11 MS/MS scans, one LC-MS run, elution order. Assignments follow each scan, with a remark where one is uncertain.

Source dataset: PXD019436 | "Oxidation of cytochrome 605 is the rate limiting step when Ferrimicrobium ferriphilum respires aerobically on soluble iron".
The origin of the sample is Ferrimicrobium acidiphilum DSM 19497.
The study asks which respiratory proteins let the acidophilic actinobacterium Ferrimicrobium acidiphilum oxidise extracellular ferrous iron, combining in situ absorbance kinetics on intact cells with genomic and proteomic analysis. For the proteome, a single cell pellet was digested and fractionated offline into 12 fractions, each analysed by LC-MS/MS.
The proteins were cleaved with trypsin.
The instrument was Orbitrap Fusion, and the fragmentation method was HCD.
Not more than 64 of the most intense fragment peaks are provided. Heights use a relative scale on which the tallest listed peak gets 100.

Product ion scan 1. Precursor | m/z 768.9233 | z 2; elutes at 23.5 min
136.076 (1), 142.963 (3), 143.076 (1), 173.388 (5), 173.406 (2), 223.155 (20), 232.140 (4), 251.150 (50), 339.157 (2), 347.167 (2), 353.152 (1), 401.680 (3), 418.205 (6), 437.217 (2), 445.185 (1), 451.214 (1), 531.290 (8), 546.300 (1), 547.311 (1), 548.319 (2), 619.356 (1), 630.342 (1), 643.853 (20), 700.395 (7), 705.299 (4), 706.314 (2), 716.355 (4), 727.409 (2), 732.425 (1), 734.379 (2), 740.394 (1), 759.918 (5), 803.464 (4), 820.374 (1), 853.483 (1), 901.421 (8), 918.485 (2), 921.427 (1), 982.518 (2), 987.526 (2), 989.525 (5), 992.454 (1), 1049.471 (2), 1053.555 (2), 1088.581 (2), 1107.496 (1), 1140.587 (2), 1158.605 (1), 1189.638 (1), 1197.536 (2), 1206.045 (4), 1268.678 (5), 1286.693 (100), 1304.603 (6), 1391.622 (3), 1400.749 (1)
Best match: HLPTVADAGKIEASK, 99%
Mods: none; Molecular formula: C67H113N19O22; Termini: one end was not made by the enzyme
Explained peaks:
136.076 1 ?
142.963 3 ?
143.076 1 ?
173.388 5 ?
173.406 2 ?
223.155 20 a2
232.140 4 ?
251.150 50 b2
339.157 2 ?
347.167 2 ?
353.152 1 ?
401.680 3 ?
418.205 6 ?
437.217 2 ?
445.185 1 ?
451.214 1 ?
531.290 8 ?
546.300 1 ?
547.311 1 y5
548.319 2 b5
619.356 1 b6
630.342 1 ?
643.853 20 y13²⁺
700.395 7 y14²⁺
705.299 4 ?
706.314 2 ?
716.355 4 ?
727.409 2 ?
732.425 1 y7
734.379 2 b7
740.394 1 ?
759.918 5 p-H2O²⁺
803.464 4 y8
820.374 1 ?
853.483 1 ?
901.421 8 ?
918.485 2 y9
921.427 1 ?
982.518 2 ?
987.526 2 ?
989.525 5 y10
992.454 1 ?
1049.471 2 ?
1053.555 2 ?
1088.581 2 y11
1107.496 1 ?
1140.587 2 ?
1158.605 1 ?
1189.638 1 y12
1197.536 2 ?
1206.045 4 ?
1268.678 5 y13-H2O
1286.693 100 y13
1304.603 6 ?
1391.622 3 ?
1400.749 1 ?

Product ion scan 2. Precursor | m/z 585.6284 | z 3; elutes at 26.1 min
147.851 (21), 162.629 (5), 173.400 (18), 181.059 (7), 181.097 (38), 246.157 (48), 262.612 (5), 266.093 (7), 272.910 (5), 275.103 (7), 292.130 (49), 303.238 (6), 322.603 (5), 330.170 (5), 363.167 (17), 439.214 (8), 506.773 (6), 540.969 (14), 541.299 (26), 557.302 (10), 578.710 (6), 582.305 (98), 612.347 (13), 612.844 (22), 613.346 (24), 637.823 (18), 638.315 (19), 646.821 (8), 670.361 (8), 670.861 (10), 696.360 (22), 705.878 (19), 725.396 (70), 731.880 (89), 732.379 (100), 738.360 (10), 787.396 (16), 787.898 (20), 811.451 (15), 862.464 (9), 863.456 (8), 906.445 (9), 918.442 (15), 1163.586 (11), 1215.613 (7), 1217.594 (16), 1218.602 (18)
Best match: YQAVQ[Deamidated]PGFHPAPVDAR as its M+1 isotope, 90%
Mods: deamidation on Q5; Molecular formula: C80H116N22O23
Explained peaks:
147.851 21 ?
162.629 5 ?
173.400 18 ?
181.059 7 ?
181.097 38 y3²⁺
246.157 48 y2
262.612 5 ?
266.093 7 ?
272.910 5 ?
275.103 7 b2-NH3
292.130 49 b2
303.238 6 ?
322.603 5 ?
330.170 5 ?
363.167 17 b3
439.214 8 int. PGFH
506.773 6 ?
540.969 14 ?
541.299 26 ?
557.302 10 y5
578.710 6 ?
582.305 98 y11²⁺
612.347 13 ?
612.844 22 ?
613.346 24 ?
637.823 18 y12-H2O²⁺
638.315 19 y12-NH3²⁺
646.821 8 y12²⁺
670.361 8 ?
670.861 10 ?
696.360 22 y13²⁺
705.878 19 ?
725.396 70 y7
731.880 89 y14²⁺
732.379 100 y14²⁺ M+1
738.360 10 ?
787.396 16 y15-NH3²⁺
787.898 20 y15-NH3²⁺ M+1
811.451 15 ?
862.464 9 y8
863.456 8 ?
906.445 9 ?
918.442 15 ?
1163.586 11 y11
1215.613 7 ?
1217.594 16 ?
1218.602 18 ?

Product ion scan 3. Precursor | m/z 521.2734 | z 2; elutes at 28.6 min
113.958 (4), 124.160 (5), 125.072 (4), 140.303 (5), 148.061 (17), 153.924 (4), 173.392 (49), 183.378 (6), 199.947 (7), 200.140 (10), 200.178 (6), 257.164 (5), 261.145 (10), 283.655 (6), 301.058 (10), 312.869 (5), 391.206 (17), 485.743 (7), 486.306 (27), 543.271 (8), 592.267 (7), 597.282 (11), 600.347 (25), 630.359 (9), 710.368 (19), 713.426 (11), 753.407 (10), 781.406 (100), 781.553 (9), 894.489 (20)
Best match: PMRPDLAIE, 98%
Mods: none; Molecular formula: C45H76N12O14S
Explained peaks:
113.958 4 ?
124.160 5 ?
125.072 4 ?
140.303 5 ?
148.061 17 y1
153.924 4 ?
173.392 49 ?
183.378 6 ?
199.947 7 ?
200.140 10 ?
200.178 6 ?
257.164 5 ?
261.145 10 y2
283.655 6 ?
301.058 10 ?
312.869 5 ?
391.206 17 b7²⁺
485.743 7 ?
486.306 27 ?
543.271 8 ?
592.267 7 ?
597.282 11 b5
600.347 25 ?
630.359 9 ?
710.368 19 b6
713.426 11 ?
753.407 10 a7
781.406 100 b7
781.553 9 ?
894.489 20 b8

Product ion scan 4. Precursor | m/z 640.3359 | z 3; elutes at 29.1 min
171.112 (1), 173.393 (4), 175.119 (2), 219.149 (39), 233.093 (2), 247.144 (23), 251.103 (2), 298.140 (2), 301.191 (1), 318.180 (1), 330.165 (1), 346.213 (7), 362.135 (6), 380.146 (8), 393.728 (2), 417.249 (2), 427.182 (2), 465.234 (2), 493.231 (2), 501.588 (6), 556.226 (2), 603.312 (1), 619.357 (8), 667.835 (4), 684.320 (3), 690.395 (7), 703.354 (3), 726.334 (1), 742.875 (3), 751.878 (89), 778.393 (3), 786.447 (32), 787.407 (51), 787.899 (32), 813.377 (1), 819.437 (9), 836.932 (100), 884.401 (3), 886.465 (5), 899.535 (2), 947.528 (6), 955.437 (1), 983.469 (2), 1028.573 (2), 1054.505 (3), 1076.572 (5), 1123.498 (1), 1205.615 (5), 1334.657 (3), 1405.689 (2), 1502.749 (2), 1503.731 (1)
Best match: FVVAPAQ[Deamidated]EQ[Deamidated]KEAPYIAR, 99%
Mods: deamidation on Q7 and deamidation on Q9; Molecular formula: C88H135N21O27
Explained peaks:
171.112 1 int. VA
173.393 4 ?
175.119 2 y1
219.149 39 a2
233.093 2 ?
247.144 23 b2
251.103 2 ?
298.140 2 int. PAQ[Deamidated]
301.191 1 ?
318.180 1 ?
330.165 1 ?
346.213 7 b3
362.135 6 ?
380.146 8 ?
393.728 2 ?
417.249 2 b4
427.182 2 int. PAQ[Deamidated]E
465.234 2 ?
493.231 2 ?
501.588 6 ?
556.226 2 int. PAQ[Deamidated]EQ[Deamidated]
603.312 1 y10²⁺
619.357 8 y5
667.835 4 y11²⁺
684.320 3 int. PAQ[Deamidated]EQ[Deamidated]K
690.395 7 y6
703.354 3 y12²⁺
726.334 1 ?
742.875 3 y13-H2O²⁺
751.878 89 y13²⁺
778.393 3 y14-H2O²⁺
786.447 32 ?
787.407 51 ?
787.899 32 ?
813.377 1 ?
819.437 9 y7
836.932 100 y15²⁺
884.401 3 ?
886.465 5 y16²⁺
899.535 2 ?
947.528 6 y8
955.437 1 b9-NH3
983.469 2 ?
1028.573 2 ?
1054.505 3 ?
1076.572 5 y9
1123.498 1 ?
1205.615 5 y10
1334.657 3 y11
1405.689 2 y12
1502.749 2 y13
1503.731 1 ?

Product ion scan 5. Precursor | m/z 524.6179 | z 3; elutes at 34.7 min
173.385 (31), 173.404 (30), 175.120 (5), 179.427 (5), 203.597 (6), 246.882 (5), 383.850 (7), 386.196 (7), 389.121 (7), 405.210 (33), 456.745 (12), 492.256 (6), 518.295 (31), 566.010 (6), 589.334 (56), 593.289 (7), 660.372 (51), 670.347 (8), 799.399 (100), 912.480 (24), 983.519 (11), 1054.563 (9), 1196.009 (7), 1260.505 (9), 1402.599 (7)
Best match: LDRVDAQ[Deamidated]IAALTER, 98%
Mods: deamidation on Q7; Molecular formula: C66H114N20O24
Explained peaks:
173.385 31 ?
173.404 30 ?
175.120 5 y1
179.427 5 ?
203.597 6 ?
246.882 5 ?
383.850 7 ?
386.196 7 ?
389.121 7 ?
405.210 33 y3
456.745 12 b8²⁺
492.256 6 ?
518.295 31 y4
566.010 6 ?
589.334 56 y5
593.289 7 ?
660.372 51 y6
670.347 8 ?
799.399 100 b7
912.480 24 b8
983.519 11 b9
1054.563 9 b10
1196.009 7 ?
1260.505 9 ?
1402.599 7 ?

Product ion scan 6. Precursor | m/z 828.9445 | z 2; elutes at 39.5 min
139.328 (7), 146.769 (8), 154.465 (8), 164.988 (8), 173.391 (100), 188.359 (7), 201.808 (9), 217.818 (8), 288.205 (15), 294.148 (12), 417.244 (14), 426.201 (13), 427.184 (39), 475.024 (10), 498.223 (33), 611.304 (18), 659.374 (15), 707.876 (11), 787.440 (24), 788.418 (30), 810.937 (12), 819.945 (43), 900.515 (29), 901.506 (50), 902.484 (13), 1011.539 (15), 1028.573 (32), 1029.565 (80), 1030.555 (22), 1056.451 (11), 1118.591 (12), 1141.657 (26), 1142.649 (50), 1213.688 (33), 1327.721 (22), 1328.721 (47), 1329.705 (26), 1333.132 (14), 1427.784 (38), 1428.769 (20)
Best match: QTVDALQLEIQ[Deamidated]ELR, 95%
Mods: deamidation on Q11; Molecular formula: C71H121N19O26
Explained peaks:
139.328 7 ?
146.769 8 ?
154.465 8 ?
164.988 8 ?
173.391 100 ?
188.359 7 ?
201.808 9 ?
217.818 8 ?
288.205 15 y2
294.148 12 ?
417.244 14 y3
426.201 13 b4-H2O
427.184 39 b4-NH3
475.024 10 ?
498.223 33 b5-NH3
611.304 18 b6-NH3
659.374 15 y5
707.876 11 ?
787.440 24 ?
788.418 30 y6
810.937 12 ?
819.945 43 p-H2O²⁺
900.515 29 ?
901.506 50 y7
902.484 13 ?
1011.539 15 ?
1028.573 32 ?
1029.565 80 y8
1030.555 22 ?
1056.451 11 ?
1118.591 12 ?
1141.657 26 ?
1142.649 50 y9
1213.688 33 y10
1327.721 22 ?
1328.721 47 y11
1329.705 26 ?
1333.132 14 ?
1427.784 38 y12
1428.769 20 ?

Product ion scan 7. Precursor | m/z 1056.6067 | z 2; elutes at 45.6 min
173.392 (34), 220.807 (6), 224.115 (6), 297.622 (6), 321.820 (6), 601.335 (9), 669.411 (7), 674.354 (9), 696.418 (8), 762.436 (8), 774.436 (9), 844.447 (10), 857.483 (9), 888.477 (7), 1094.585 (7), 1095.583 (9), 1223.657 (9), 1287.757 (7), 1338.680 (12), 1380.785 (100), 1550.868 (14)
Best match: LLSTFGIPDIVVSTPAINVR, 60%
Explained peaks:
173.392 34 ?
220.807 6 ?
224.115 6 ?
297.622 6 ?
321.820 6 ?
601.335 9 b6-H2O
669.411 7 y6
674.354 9 ?
696.418 8 ?
762.436 8 ?
774.436 9 ?
844.447 10 ?
857.483 9 y8
888.477 7 ?
1094.585 7 ?
1095.583 9 ?
1223.657 9 ?
1287.757 7 ?
1338.680 12 ?
1380.785 100 y13
1550.868 14 y15

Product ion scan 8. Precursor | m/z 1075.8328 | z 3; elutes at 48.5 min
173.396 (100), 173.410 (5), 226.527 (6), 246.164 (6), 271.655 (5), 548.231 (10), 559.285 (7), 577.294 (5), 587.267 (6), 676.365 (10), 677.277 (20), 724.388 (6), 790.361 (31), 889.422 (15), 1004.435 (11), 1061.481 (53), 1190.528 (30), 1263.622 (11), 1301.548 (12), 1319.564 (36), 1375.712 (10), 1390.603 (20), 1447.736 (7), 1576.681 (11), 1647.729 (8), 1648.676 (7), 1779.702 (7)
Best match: GAITSFVSEQELLAMADAAEEGDVIEDEER as its M+1 isotope, 90%
Mods: none; Molecular formula: C135H214N34O55S
Explained peaks:
173.396 100 ?
173.410 5 ?
226.527 6 ?
246.164 6 ?
271.655 5 ?
548.231 10 y4
559.285 7 b6-H2O
577.294 5 b6
587.267 6 ?
676.365 10 b7
677.277 20 y5
724.388 6 ?
790.361 31 y6
889.422 15 y7
1004.435 11 y8
1061.481 53 y9
1190.528 30 y10
1263.622 11 ?
1301.548 12 y11-H2O
1319.564 36 y11
1375.712 10 b13
1390.603 20 y12
1447.736 7 ?
1576.681 11 y14
1647.729 8 y15
1648.676 7 ?
1779.702 7 ?

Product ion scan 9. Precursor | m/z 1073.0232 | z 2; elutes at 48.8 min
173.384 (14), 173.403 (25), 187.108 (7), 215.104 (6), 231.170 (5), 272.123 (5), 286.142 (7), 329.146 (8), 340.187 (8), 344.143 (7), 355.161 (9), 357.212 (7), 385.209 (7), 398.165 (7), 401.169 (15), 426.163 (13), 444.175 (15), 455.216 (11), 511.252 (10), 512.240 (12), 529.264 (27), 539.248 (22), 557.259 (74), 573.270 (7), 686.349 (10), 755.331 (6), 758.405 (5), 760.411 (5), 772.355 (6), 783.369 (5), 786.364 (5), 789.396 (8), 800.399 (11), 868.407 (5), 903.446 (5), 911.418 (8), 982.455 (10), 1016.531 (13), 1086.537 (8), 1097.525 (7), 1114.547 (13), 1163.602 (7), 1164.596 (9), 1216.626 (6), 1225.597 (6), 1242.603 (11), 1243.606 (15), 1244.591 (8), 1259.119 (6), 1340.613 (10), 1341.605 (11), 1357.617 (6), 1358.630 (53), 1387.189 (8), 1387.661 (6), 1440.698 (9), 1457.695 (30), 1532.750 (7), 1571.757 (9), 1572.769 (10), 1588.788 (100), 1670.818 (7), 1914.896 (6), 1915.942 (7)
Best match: GDLDGVPEQAFLNSGGIEDVL, 99%
Mods: none; Molecular formula: C93H145N23O35; Termini: one end was not made by the enzyme
Explained peaks:
173.384 14 ?
173.403 25 ?
187.108 7 ?
215.104 6 ?
231.170 5 y2
272.123 5 ?
286.142 7 b3
329.146 8 int. EQA
340.187 8 ?
344.143 7 ?
355.161 9 int. PEQ
357.212 7 ?
385.209 7 int. LDGV
398.165 7 ?
401.169 15 b4
426.163 13 ?
444.175 15 ?
455.216 11 ?
511.252 10 ?
512.240 12 ?
529.264 27 a6
539.248 22 b6-H2O
557.259 74 b6
573.270 7 int. PEQAF
686.349 10 ?
755.331 6 ?
758.405 5 ?
760.411 5 ?
772.355 6 ?
783.369 5 b8
786.364 5 ?
789.396 8 y8
800.399 11 ?
868.407 5 ?
903.446 5 y9
911.418 8 b9
982.455 10 b10
1016.531 13 y10
1086.537 8 ?
1097.525 7 ?
1114.547 13 ?
1163.602 7 y11
1164.596 9 y11 M+1
1216.626 6 y12-H2O
1225.597 6 b12-NH3
1242.603 11 b12
1243.606 15 b12 M+1
1244.591 8 ?
1259.119 6 ?
1340.613 10 ?
1341.605 11 ?
1357.617 6 ?
1358.630 53 ?
1387.189 8 ?
1387.661 6 ?
1440.698 9 ?
1457.695 30 ?
1532.750 7 ?
1571.757 9 y15-NH3
1572.769 10 y15-NH3 M+1
1588.788 100 y15
1670.818 7 b17
1914.896 6 b19
1915.942 7 ?

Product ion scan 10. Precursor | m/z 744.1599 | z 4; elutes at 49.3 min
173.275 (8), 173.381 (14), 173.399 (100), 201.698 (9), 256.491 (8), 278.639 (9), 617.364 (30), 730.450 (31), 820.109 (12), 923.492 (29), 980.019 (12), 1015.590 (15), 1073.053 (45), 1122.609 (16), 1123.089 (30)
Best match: RPLVNLLTDW[Dioxidation]AHPTQAIADVITIVER, 30%
Explained peaks:
173.275 8 ?
173.381 14 ?
173.399 100 ?
201.698 9 ?
256.491 8 ?
278.639 9 ?
617.364 30 y5
730.450 31 y6
820.109 12 b22³⁺
923.492 29 b16²⁺
980.019 12 b17²⁺
1015.590 15 y9
1073.053 45 b19²⁺
1122.609 16 b20²⁺
1123.089 30 ?

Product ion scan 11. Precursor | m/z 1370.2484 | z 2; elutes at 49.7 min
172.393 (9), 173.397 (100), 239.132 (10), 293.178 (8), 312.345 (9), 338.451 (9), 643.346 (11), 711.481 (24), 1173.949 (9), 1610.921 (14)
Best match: SSQQVLMQAGVGMLSQAQALPQLILK, 60%
Explained peaks:
172.393 9 ?
173.397 100 ?
239.132 10 ?
293.178 8 ?
312.345 9 ?
338.451 9 ?
643.346 11 b6
711.481 24 y6
1173.949 9 ?
1610.921 14 y15